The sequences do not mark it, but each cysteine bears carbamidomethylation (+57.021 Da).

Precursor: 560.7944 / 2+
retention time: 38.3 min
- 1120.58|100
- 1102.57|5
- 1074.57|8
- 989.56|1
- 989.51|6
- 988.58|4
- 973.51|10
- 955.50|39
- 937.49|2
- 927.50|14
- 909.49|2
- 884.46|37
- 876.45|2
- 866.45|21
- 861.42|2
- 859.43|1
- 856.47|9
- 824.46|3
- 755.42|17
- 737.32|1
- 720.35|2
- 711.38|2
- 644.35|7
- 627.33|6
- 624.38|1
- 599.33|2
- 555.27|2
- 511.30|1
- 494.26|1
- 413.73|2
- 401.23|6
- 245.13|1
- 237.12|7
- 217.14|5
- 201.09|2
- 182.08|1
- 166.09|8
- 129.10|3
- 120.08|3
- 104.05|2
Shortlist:
#1 MLRPEKEAF - very high, 99%
Formula: C50H81N13O14S | Monoisotopic mass: 1119.5747 Da | Intensity explained: 83% | Protein: General transcription factor 3C polypeptide 5 (GTF3C5, Q9Y5Q8) | Location: 151-159 | Measured neutral mass: 1119.574 Da
What each peak is: 104.05: immonium M, 120.08: immonium F, 166.09: y_1, 201.09: internal EA, 217.14: a_2, 237.12: y_2, 245.13: b_2, 401.23: b_3, 494.26: y_4, 511.30: internal RPEK, 555.27: internal PEKEA, 599.33: a_5, 627.33: b_5, 720.35: y_6, 755.42: b_6, 856.47: a_7, 859.43: y_7-NH3, 866.45: b_7-H2O, 876.45: y_7, 884.46: b_7, 927.50: a_8, 937.49: b_8-H2O, 955.50: b_8, 1120.58: parent

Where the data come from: PMA-differentiated THP-1 cells infected with BCG-GFP; lysis, immunoprecipitation with W6/32 (HLA class I), acid elution, RP-HPLC cleanup into two pooled fractions (odd/even); nanoLC-MS/MS on Orbitrap Fusion Lumos, HCD, searched with no enzyme specificity. The sample: organism: Homo sapiens infected with Mycobacterium bovis BCG; strain: THP-1; material: macrophage-like cells (PMA-differentiated); treatment: infection with BCG-GFP; extract: HLA class I-bound peptides (W6/32 immunoprecipitation); fraction: pooled odd HPLC fractions. Data were acquired on peptides that had not been treated with a protease. Tandem mass spectra were obtained on Orbitrap Fusion Lumos.